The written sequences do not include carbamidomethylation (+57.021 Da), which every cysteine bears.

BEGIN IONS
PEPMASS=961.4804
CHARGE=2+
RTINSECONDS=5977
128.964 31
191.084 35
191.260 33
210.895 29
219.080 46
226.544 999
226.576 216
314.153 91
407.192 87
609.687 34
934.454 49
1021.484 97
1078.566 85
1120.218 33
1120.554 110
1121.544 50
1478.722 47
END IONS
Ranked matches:
1. MSIIEDIVSLDDALMEK (0.90)
Calculated mass: 1920.9424 Da | Intensity explained: 25% | Cleavages seen: 5 of 16 | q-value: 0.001 | Precursor neutral mass: 1920.946 Da
Matched peaks: 191.08 a2 | 219.08 b2 | 314.15 b3-H2O | 407.19 y3 | 934.45 y8 | 1021.48 y9 | 1120.55 y10

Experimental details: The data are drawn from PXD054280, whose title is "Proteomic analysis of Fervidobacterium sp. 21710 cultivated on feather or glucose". Recorded for this sample: organism: Fervidobacterium sp; strain: DSM 21710; genome: CP126500. Digestion: trypsin. The instrument was Orbitrap Exploris 480.